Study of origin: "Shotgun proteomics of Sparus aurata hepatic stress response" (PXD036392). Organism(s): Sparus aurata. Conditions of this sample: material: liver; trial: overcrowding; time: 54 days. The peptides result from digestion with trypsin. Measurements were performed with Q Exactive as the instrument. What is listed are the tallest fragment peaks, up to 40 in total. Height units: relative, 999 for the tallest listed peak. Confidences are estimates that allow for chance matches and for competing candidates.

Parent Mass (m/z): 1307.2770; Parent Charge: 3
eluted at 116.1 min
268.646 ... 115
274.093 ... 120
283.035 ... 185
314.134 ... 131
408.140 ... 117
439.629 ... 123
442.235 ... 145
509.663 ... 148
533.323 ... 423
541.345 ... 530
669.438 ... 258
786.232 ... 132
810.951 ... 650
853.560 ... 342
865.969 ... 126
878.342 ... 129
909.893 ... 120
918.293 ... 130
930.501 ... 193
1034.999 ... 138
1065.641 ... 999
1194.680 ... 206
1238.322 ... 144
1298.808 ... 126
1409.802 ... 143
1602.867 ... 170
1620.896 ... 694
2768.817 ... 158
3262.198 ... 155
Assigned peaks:
541.345 → y5
669.438 → y6 +K
853.560 → y8 +AI
1065.641 → y10 +PD
533.323 → y10^2
1194.680 → y11 +E
1620.896 → y15
810.951 → y15^2
408.140 → b3 +YDE
1602.867 → y15-18
865.969 → y16-18^2
930.501 → y17-17^2
314.134 → internal PDT
Interpretation: YDEEGGGEEDQDYDLSQLQQPDTIEPDAIKPVGIR (prob. 60%)